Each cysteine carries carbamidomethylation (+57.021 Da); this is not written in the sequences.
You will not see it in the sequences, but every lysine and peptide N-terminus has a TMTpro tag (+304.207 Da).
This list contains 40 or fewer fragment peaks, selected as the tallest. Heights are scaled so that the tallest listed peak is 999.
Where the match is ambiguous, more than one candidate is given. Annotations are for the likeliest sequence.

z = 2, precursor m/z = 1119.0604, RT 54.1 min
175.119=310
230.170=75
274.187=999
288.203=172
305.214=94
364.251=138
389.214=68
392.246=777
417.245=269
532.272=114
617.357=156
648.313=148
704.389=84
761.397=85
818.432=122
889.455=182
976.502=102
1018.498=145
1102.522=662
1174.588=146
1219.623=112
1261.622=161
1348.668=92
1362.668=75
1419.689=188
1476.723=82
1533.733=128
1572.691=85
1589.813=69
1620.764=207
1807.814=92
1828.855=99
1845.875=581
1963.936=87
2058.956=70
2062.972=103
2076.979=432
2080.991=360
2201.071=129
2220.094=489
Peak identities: y1 at 175.119 | y2 at 274.187 | intact tag at 305.214 | a1 at 364.251 | y3 at 389.214 | b1 at 392.246 | b3 at 617.357 | y5 at 648.313 | b4 at 704.389 | y6 at 761.397 | b5 at 818.432 | y7 at 889.455 | b7 at 976.502 | y8 at 1018.498 | y10 at 1174.588 | b10 at 1219.623 | y11 at 1261.622 | b11 at 1348.668 | y12 at 1362.668 | y13 at 1419.689 | b12 at 1476.723 | y14 at 1533.733 | b13 at 1589.813 | y15 at 1620.764 | y17-NH3 at 1828.855 | y17 at 1845.875 | b16 at 1963.936
Putative peptide: SPQSNGTSGVEQICVDVR 0.99
PTMs: only the fixed ones
Elemental formula: C85[13C]7H154N26[15N]2O34S
Matched intensity: 64%
Cleavages seen: 14 of 17
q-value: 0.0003
Protein's organism: Rattus norvegicus
Measured neutral mass: 2236.106 Da

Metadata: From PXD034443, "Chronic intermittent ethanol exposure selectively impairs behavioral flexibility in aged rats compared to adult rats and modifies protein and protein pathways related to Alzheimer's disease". Sample species: Rattus norvegicus. Enzyme used for proteolysis: trypsin. The measurements were made on Q Exactive HF.